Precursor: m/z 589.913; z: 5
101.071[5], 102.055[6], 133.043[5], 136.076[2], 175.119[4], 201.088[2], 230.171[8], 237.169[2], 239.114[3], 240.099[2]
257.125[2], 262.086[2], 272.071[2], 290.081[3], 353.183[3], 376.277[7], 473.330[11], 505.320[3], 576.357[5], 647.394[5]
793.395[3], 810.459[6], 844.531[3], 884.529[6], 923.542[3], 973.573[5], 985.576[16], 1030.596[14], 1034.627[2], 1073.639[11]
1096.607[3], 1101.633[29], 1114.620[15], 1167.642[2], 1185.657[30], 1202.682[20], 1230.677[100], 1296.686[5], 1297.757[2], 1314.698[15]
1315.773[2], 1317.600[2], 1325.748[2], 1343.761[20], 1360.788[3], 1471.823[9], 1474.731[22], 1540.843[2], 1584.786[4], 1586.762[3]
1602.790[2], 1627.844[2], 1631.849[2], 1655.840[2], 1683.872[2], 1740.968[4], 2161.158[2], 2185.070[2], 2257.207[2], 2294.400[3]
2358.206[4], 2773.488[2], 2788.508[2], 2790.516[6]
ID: (+229.16)-K(+229.16)QEEGAEIQC(+57.02)EAETGGTHK(+229.16)R - very strong, 99%
Modified residues: a TMT 6/10/11-plex tag on the N-terminus, a TMT 6/10/11-plex tag on K1, carbamidomethylation on C10 and a TMT 6/10/11-plex tag on K19; Matched intensity: 79%; Bonds covered: 13 of 19; Neutral mass: 2944.529 Da; Order not fixed by the main ion series: K1-E3, G15-K19
Identified fragments: 101.071 is immonium Q | 102.055 is immonium E | 133.043 is immonium C(cam) | 175.119 is y1+ | 201.088 is int. AE | 230.171 is cleaved tag | 239.114 is int. TH | 262.086 is int. C(+57.02)E-CO | 272.071 is int. C(+57.02)E-H2O | 290.081 is int. C(+57.02)E | 844.531 is b3+ | 884.529 is y6+ | 973.573 is b4+ | 985.576 is y7+ | 1030.596 is b5+ | 1073.639 is a6+ | 1096.607 is y8-H2O+ | 1101.633 is b6+ | 1114.620 is y8+ | 1167.642 is y9-H2O+ | 1185.657 is y9+ | 1202.682 is a7+ | 1230.677 is b7+ | 1296.686 is y10-H2O+ | 1314.698 is y10+ | 1315.773 is a8+ | 1325.748 is b8-H2O+ | 1343.761 is b8+ | 1471.823 is b9+ | 1474.731 is y11+ | 1584.786 is y12-H2O+ | 1602.790 is y12+ | 1631.849 is b10+

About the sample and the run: Sample species: Homo sapiens. The sample: strain: iPSC line with NKX2-1 GFP and SFTPC tdTomato reporters; material: iPSC-derived alveolar epithelial type 2 cells; genotype: doxycycline-inducible KRAS G12D in AAVS1; extract: whole proteome; tmt mix: doxycycline vs vehicle. Protein cleavage by trypsin. Tandem mass spectra were obtained on Q Exactive HF-X. Where isotope peaks gave a fragment's charge, it was converted to its singly charged m/z.